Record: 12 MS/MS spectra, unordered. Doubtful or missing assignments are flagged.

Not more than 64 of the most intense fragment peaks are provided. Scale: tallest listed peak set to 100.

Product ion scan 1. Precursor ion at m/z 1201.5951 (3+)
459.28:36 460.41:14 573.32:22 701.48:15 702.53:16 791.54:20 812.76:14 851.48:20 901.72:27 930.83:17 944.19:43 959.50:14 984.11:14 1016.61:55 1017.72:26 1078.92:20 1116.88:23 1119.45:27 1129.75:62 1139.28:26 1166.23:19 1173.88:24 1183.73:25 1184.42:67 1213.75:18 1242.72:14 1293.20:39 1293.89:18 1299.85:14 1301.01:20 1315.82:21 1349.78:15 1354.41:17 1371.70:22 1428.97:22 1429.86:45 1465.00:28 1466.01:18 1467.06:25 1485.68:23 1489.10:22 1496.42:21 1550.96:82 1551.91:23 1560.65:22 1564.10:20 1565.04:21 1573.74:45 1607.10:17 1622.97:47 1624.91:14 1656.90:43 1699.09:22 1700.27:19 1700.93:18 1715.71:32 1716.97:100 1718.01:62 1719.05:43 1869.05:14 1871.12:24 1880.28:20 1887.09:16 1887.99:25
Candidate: QSQAAPFTVAEQIMTIYTGTN[Deamidated]GYLDSLEIGQVR (85%) or something unlisted (15%)
Elemental formula: C158H248N40O54S
Theoretical neutral mass: 3601.7610 Da
Mass error: +0.7 ppm
Explained intensity: 36%
Neutral mass: 3601.763 Da
Marked peaks: 459.28: y4, 701.48: y6, 901.72: y8, 1016.61: y9, 1129.75: y10, 1349.78: y12, 1465.00: y13, 1622.97: y15, 1887.09: y17, 944.19: y17++, 1116.88: y20++, 1371.70: b13, 1716.97: b16, 1564.10: b29-H2O++, 702.53: a7, 460.41: y4 iso1, 1017.72: y9 iso1, 1466.01: y13 iso1, 1718.01: b16 iso1

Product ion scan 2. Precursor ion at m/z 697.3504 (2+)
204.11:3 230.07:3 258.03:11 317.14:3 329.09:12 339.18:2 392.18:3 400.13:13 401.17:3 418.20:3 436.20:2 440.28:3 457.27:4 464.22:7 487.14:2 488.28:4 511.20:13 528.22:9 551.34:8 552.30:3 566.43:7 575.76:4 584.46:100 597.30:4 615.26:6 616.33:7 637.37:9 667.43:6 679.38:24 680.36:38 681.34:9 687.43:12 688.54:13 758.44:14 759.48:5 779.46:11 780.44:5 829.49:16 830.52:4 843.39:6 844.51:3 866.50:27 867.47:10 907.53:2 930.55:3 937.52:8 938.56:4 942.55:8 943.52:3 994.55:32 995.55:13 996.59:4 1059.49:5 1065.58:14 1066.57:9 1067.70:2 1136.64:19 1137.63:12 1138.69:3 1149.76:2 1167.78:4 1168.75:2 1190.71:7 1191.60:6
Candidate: [Carbamidomethyl]-AEAAGASVESFLGK (55%) or AE[Carbamidomethyl]AAGASVESFLGK (20%) or something unlisted (25%)
Neutral mass: 1392.686 Da
Marked peaks (best match): 204.11: y2, 317.14: y3, 464.22: y4, 551.34: y5, 680.36: y6, 779.46: y7, 866.50: y8, 937.52: y9, 994.55: y10, 1065.58: y11, 1136.64: y12, 258.03: b2, 329.09: b3, 400.13: b4, 457.27: b5, 528.22: b6, 615.26: b7, 843.39: b9, 930.55: b10, 1190.71: b12, 511.20: b6-NH3, 597.30: b7-H2O, 1059.49: b11-H2O, 230.07: a2, 688.54: precursor-H2O++, 401.17: b4 iso1, 552.30: y5 iso1, 681.34: y6 iso1, 780.44: y7 iso1, 844.51: b9 iso1, 867.47: y8 iso1, 938.56: y9 iso1, 995.55: y10 iso1, 1066.57: y11 iso1, 1137.63: y12 iso1, 1191.60: b12 iso1

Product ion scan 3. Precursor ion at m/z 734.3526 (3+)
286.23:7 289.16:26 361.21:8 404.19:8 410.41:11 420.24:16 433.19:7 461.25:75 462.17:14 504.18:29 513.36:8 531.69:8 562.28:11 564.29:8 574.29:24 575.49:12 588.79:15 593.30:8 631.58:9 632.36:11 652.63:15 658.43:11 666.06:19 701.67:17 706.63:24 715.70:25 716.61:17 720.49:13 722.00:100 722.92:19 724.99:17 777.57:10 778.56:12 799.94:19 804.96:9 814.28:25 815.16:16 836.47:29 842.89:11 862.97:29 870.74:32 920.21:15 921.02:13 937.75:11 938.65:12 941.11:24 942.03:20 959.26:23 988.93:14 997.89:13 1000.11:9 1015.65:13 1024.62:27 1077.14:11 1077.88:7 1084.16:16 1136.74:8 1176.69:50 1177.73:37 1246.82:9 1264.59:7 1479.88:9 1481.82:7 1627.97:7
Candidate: GILGYTDEDLVSTDFIGDNR isolated at M+1 (99%)
Elemental formula: C95H146N24O36
Theoretical neutral mass: 2199.0332 Da
Explained intensity: 42%
Neutral mass: 2200.036 Da (M+1 peak)
Marked peaks: 289.16: y2, 404.19: y3, 461.25: y4, 574.29: y5, 361.21: y6++, 836.47: y7, 1024.62: y9, 562.28: y10++, 959.26: y17++, 1015.65: y18++, 504.18: b5, 720.49: b7, 1176.69: b11, 588.79: b11++, 632.36: b12++, 814.28: b15++, 870.74: b16++, 804.96: b15-H2O++, 462.17: y4 iso1, 1177.73: b11 iso1

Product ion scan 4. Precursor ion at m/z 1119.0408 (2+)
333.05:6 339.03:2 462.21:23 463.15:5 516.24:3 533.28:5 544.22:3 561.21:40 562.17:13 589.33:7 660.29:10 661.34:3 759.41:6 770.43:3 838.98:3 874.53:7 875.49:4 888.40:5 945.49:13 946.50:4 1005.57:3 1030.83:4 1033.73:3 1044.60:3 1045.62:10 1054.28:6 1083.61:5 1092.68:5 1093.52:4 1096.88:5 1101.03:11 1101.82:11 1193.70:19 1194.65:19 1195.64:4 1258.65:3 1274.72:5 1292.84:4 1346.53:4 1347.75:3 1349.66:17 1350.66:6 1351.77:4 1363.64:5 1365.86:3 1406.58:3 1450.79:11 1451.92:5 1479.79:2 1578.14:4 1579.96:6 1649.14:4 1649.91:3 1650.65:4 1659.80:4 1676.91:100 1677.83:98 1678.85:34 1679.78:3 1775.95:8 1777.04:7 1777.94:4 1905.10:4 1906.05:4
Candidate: [Carbamidomethyl]-FQEVPETGVTFADVAGADQAK (70%) or something unlisted (30%)
Neutral mass: 2236.067 Da
Marked peaks: 589.33: y6, 660.29: y7, 874.53: y9, 1092.68: y11, 1193.70: y12, 1349.66: y14, 1450.79: y15, 1579.96: y16, 1676.91: y17, 838.98: y17++, 1775.95: y18, 1905.10: y19, 333.05: b2, 462.21: b3, 561.21: b4, 888.40: b7, 1044.60: b9, 1363.64: b12, 1659.80: y17-NH3, 544.22: b4-NH3, 770.43: b6-NH3, 1346.53: b12-NH3, 533.28: a4, 945.49: b8 or y10, 463.15: b3 iso1, 562.17: b4 iso1, 661.34: y7 iso1, 875.49: y9 iso1, 1093.52: y11 iso1, 1350.66: y14 iso1, 1451.92: y15 iso1, 1677.83: y17 iso1, 1906.05: y19 iso1

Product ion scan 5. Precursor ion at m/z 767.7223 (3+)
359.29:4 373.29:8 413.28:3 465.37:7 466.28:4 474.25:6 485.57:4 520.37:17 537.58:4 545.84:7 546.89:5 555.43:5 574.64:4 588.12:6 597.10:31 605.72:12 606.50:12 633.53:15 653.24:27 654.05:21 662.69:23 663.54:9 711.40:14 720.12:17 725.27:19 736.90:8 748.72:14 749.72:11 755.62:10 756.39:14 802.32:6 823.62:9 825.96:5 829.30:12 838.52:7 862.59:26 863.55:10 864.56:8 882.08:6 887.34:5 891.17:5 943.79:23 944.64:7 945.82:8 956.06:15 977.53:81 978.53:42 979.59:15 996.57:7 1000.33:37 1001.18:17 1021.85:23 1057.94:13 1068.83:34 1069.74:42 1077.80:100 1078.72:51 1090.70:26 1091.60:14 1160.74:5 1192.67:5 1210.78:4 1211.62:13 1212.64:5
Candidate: YYFKFIDYANIITN[Deamidated]SKGSR (20%) or YYFKFIDYAN[Deamidated]IITNSKGSR (10%) or something unlisted (70%)
Neutral mass: 2300.145 Da
Marked peaks (best match): 1090.70: y10, 545.84: y10++, 1069.74: y18++, 474.25: b3, 862.59: b6, 977.53: b7, 1211.62: b9, 720.12: b11++, 978.53: b7 iso1, 1091.60: y10 iso1, 1212.64: b9 iso1

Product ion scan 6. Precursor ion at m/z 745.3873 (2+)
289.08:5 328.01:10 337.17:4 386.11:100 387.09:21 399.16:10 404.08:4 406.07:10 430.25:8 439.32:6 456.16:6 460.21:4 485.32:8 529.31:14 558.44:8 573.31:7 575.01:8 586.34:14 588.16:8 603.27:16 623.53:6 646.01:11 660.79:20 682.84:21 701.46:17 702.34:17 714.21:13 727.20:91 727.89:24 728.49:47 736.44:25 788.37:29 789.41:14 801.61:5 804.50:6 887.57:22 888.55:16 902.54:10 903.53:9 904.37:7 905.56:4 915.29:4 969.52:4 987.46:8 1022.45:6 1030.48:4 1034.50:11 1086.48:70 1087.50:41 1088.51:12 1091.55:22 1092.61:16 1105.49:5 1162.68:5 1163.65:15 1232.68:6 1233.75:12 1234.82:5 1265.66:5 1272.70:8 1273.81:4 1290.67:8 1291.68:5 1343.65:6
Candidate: [Carbamidomethyl]-AAQAGFVDSTVPAAK (70%) or something unlisted (30%)
Neutral mass: 1488.760 Da
Marked peaks: 289.08: y3, 386.11: y4, 485.32: y5, 586.34: y6, 337.17: y7++, 788.37: y8, 887.57: y9, 1034.50: y10, 1091.55: y11, 1162.68: y12, 1290.67: y13, 646.01: y13++, 328.01: b3, 399.16: b4, 456.16: b5, 603.27: b6, 702.34: b7, 904.37: b9, 439.32: b5-NH3, 987.46: b10-H2O, 1086.48: b11-H2O, 736.44: precursor-H2O++, 387.09: y4 iso1, 789.41: y8 iso1, 888.55: y9 iso1, 905.56: b9 iso1, 1087.50: b11-H2O iso1, 1092.61: y11 iso1, 1291.68: y13 iso1

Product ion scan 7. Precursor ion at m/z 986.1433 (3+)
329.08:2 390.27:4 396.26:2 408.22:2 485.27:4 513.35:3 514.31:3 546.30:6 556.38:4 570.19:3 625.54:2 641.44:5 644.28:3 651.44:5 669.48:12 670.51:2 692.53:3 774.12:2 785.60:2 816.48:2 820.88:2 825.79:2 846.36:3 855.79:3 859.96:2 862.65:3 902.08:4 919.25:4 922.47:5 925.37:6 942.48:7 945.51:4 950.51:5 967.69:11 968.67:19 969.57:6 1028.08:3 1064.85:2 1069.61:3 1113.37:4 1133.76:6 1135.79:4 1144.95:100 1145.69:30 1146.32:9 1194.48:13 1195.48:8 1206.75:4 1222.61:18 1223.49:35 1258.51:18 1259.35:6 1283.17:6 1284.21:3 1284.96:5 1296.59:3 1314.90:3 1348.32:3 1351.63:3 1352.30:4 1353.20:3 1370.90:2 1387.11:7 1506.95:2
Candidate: AIAGEAGVPFFSISGSEFVEM[Oxidation]FVGVGASR + a sodium ion in place of a proton (+21.982 Da) (site open) (40%) or something unlisted (60%)
Neutral mass: 2955.408 Da
Marked peaks: 390.27: y4, 546.30: y6, 1144.95: y21++, 1194.48: y22++, 1222.61: y23++, 1258.51: y24++, 513.35: b6, 570.19: b7, 669.48: b8, 1348.32: b27++, 922.47: y9-NH3, 1296.59: y12-H2O, 651.44: b8-H2O, 670.51: b8 iso1

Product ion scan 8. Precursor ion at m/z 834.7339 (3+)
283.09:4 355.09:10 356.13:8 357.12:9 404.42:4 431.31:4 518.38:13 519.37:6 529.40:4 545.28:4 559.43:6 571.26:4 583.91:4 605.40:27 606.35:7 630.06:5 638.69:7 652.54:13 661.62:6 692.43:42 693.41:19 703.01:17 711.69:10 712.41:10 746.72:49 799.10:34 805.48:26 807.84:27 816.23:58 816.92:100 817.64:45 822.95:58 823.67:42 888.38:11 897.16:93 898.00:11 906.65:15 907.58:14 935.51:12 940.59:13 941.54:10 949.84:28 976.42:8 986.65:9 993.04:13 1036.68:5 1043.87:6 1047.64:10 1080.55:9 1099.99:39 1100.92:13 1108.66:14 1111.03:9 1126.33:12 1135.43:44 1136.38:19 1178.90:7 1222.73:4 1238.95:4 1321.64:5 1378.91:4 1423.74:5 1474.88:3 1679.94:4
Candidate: [Formyl]-M[Oxidation]SGDLSSNVTVSVTSSTISSNVASK (40%) or M[Oxidation]SGDLS[Formyl]SNVTVSVTSSTISSNVASK (10%) or M[Oxidation]SGDLSS[Formyl]NVTVSVTSSTISSNVASK (10%) or M[Oxidation]S[Formyl]GDLSSNVTVSVTSSTISSNVASK (10%) or something unlisted (30%)
Neutral mass: 2501.180 Da
Marked peaks (best match): 404.42: y4, 518.38: y5, 605.40: y6, 692.43: y7, 805.48: y8, 906.65: y9, 1080.55: y11, 935.51: b9, 1036.68: b10, 1222.73: b12, 1321.64: b13, 661.62: b13++, 711.69: b14++, 799.10: b16++, 949.84: b19++, 993.04: b20++, 1099.99: b22++, 1178.90: b24++, 652.54: b13-H2O++, 703.01: b14-H2O++, 746.72: b15-H2O++, 897.16: b18-H2O++, 940.59: b19-H2O++, 1126.33: b23-H2O++, 1135.43: b23++ or b11, 606.35: y6 iso1, 693.41: y7 iso1

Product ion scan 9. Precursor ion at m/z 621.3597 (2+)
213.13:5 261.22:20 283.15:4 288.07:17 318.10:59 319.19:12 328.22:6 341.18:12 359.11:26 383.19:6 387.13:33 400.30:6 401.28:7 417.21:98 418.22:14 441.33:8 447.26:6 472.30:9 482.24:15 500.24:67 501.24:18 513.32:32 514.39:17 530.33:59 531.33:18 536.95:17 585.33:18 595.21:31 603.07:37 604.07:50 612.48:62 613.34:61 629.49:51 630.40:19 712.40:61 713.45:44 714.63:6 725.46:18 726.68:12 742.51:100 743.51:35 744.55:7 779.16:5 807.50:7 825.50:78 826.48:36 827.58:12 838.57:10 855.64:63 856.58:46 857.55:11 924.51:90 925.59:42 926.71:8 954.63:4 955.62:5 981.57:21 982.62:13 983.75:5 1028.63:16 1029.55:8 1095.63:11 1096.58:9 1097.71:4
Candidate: [Formyl]-GSDVIIVLVGNK (70%) or GS[Formyl]DVIIVLVGNK (15%) or something unlisted (15%)
Neutral mass: 1240.705 Da
Marked peaks (best match): 261.22: y2, 318.10: y3, 417.21: y4, 530.33: y5, 629.49: y6, 742.51: y7, 855.64: y8, 954.63: y9, 288.07: b3, 387.13: b4, 500.24: b5, 712.40: b7, 825.50: b8, 924.51: b9, 981.57: b10, 1095.63: b11, 400.30: y4-NH3, 725.46: y7-NH3, 838.57: y8-NH3, 482.24: b5-H2O, 807.50: b8-H2O, 359.11: a4, 472.30: a5, 585.33: a6, 612.48: precursor-H2O++, 418.22: y4 iso1, 501.24: b5 iso1, 531.33: y5 iso1, 630.40: y6 iso1, 743.51: y7 iso1, 826.48: b8 iso1, 925.59: b9 iso1, 982.62: b10 iso1, 1096.58: b11 iso1

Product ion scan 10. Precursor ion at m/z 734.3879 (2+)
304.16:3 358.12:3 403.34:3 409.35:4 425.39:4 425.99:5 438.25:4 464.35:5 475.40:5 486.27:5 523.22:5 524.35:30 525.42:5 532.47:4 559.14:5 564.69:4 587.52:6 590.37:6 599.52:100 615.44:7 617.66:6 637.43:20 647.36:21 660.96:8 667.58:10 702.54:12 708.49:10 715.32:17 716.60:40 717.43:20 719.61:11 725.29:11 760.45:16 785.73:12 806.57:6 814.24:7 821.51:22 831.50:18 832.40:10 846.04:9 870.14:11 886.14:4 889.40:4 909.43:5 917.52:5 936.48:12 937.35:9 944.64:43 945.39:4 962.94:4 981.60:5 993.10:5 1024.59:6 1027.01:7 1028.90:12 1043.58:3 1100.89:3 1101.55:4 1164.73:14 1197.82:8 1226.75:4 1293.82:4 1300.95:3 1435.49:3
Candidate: [Formyl]-ELPGVLALDEVER (90%)
Elemental formula: C64H106N16O23
Theoretical neutral mass: 1466.7617 Da
Mass error: -0.3 ppm
Explained intensity: 54%
Neutral mass: 1466.761 Da
Marked peaks: 304.16: y2, 403.34: y3, 532.47: y4, 647.36: y5, 760.45: y6, 831.50: y7, 944.64: y8, 1043.58: y9, 1197.82: y11, 599.52: y11++, 425.39: b4, 524.35: b5, 637.43: b6, 708.49: b7, 821.51: b8, 936.48: b9, 1164.73: b11, 725.29: precursor-H2O++, 525.42: b5 iso1, 832.40: y7 iso1, 937.35: b9 iso1

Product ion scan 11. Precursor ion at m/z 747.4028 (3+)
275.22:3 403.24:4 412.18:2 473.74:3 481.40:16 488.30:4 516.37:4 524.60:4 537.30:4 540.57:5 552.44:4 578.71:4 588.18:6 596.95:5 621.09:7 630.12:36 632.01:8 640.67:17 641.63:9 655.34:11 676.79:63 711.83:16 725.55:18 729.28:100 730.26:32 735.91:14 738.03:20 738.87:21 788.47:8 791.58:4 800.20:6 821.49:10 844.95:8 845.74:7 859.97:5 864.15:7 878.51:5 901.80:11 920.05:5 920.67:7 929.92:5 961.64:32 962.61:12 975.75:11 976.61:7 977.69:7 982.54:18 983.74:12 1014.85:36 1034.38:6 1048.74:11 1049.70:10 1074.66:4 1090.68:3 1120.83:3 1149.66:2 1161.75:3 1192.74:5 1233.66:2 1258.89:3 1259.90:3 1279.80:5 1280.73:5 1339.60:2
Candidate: SGFFISK[Carbamidomethyl]ASPLSPVDLATFAK (35%) or something unlisted (65%)
Neutral mass: 2239.187 Da
Marked peaks: 537.30: y5, 961.64: y9, 481.40: y9++, 1161.75: y11, 1258.89: y12, 630.12: y12++, 844.95: y16++, 901.80: y17++, 552.44: b5, 982.54: b9, 540.57: b10++, 1192.74: b11, 596.95: b11++, 1279.80: b12, 640.67: b12++, 738.87: b14++, 878.51: b8-NH3, 1048.74: y10 or y19++, 962.61: y9 iso1, 1259.90: y12 iso1, 1280.73: b12 iso1

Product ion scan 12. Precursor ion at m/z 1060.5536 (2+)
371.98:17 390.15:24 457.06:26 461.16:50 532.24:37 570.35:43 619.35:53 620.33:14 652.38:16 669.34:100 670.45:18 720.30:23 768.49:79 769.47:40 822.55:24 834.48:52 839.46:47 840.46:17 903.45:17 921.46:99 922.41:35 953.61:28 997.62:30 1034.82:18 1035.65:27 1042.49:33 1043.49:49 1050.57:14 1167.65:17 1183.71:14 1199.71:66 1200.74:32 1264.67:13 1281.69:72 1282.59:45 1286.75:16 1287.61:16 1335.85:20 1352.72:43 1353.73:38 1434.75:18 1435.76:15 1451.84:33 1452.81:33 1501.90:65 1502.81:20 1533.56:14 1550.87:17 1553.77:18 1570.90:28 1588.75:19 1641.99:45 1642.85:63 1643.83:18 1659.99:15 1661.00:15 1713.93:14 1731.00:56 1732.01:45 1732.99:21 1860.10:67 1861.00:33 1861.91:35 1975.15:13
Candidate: [Carbamidomethyl]-SQIALVVANVFSNTSAAENK (75%) or something unlisted (25%)
Neutral mass: 2119.093 Da
Marked peaks: 390.15: y3, 461.16: y4, 532.24: y5, 619.35: y6, 720.30: y7, 834.48: y8, 921.46: y9, 1167.65: y11, 1281.69: y12, 1352.72: y13, 1451.84: y14, 1550.87: y15, 457.06: b4, 570.35: b5, 669.34: b6, 768.49: b7, 839.46: b8, 953.61: b9, 1199.71: b11, 1286.75: b12, 1501.90: b14, 1588.75: b15, 1659.99: b16, 1731.00: b17, 1860.10: b18, 903.45: y9-H2O, 1050.57: y10-H2O, 1264.67: y12-NH3, 1434.75: y14-NH3, 652.38: b6-NH3, 822.55: b8-NH3, 1034.82: b10-H2O, 1035.65: b10-NH3, 1570.90: b15-H2O, 1641.99: b16-H2O, 1713.93: b17-NH3, 620.33: y6 iso1, 670.45: b6 iso1, 769.47: b7 iso1, 840.46: b8 iso1, 922.41: y9 iso1, 1200.74: b11 iso1, 1282.59: y12 iso1, 1287.61: b12 iso1, 1353.73: y13 iso1, 1435.76: y14-NH3 iso1, 1452.81: y14 iso1, 1502.81: b14 iso1, 1661.00: b16 iso1, 1732.01: b17 iso1, 1861.00: b18 iso1

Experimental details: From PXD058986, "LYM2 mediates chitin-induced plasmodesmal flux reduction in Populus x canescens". Taxon: Populus tremula x Populus alba. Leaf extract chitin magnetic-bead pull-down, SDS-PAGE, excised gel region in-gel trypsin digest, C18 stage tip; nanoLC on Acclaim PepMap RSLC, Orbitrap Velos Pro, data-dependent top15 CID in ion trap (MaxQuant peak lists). Proteolysis was carried out with trypsin. Analysis was carried out on LTQ Orbitrap Velos. Fragments were measured at unit resolution, so match them within 0.5 m/z.